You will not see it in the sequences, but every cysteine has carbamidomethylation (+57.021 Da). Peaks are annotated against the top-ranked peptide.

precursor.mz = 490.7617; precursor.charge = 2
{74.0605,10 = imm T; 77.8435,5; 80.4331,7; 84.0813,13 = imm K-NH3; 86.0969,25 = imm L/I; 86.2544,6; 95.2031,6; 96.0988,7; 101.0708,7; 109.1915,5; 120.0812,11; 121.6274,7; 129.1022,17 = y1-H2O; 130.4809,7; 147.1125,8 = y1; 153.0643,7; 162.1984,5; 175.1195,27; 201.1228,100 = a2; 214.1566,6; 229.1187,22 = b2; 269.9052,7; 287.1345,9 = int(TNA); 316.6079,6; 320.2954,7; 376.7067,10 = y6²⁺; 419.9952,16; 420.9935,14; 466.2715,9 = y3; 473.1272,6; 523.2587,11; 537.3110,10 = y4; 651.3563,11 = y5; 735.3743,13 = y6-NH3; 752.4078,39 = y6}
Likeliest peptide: DITNAYRK (very strong, 99%)
Mods: none; Formula: C42H69N13O14; Theoretical neutral mass: 979.5087 Da; Backbone bonds with an ion: 5 of 7; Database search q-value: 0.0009; Taxon: Aspergillus brasiliensis

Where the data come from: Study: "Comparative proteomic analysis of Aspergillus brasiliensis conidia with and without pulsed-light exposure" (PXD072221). Origin (species): Aspergillus brasiliensis CBS 101740. Shotgun proteomics compared Aspergillus brasiliensis conidia exposed to a high-fluence pulsed-light treatment (xenon lamp) with untreated conidia, to assess molecular alterations such as oxidative damage. Four biological replicates per condition, label-free. Sample conditions: strain: CBS 101740; material: conidia; treatment: pulsed light; dose: 1.24 J/cm2. enzyme=trypsin. The mass spectrometer used for acquisition was Q Exactive HF.